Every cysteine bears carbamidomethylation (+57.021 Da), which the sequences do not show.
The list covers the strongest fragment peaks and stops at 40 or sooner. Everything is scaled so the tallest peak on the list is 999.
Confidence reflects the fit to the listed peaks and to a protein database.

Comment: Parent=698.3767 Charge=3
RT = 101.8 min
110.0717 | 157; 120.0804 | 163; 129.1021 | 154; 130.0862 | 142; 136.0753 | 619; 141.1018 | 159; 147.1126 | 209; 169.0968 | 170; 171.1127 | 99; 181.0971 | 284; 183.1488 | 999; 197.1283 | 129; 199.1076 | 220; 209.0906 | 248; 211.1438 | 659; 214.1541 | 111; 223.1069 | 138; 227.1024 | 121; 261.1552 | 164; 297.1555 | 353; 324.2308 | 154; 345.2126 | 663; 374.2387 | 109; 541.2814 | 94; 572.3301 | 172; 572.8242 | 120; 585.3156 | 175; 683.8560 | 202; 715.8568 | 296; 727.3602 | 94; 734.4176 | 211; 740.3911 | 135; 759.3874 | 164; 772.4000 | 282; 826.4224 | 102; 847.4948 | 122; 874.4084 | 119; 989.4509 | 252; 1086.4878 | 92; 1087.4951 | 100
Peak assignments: y1 147.1126 | y3 345.2126 | y13²⁺ 715.8568 | y14²⁺ 772.4000 | y16³⁺ 585.3156 | b2 227.1024 | y1-H2O 129.1021 | y1-NH3 130.0862 | y13-CH4SO²⁺ 683.8560 | b2-H2O 209.0906 | a2 199.1076 | imm(H) 110.0717 | imm(Y) 136.0753
Peptide candidates: {"EPIPILPTVHYNM(+15.99)GGIPTK": "high, 90%"}
Mods: oxidation on M13; Intensity explained: 39%; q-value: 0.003; Neutral mass: 2092.108 Da; Order not shown by the fragments: E1-P2, P4-I5, P7-I16, P17-T18

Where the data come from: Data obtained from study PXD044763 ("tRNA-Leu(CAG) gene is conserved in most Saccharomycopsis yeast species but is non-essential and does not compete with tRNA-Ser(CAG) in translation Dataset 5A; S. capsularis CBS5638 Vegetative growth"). Source organism: Saccharomycopsis capsularis. Proteolysis was carried out with trypsin. Instrument: Q Exactive (fragmentation by HCD).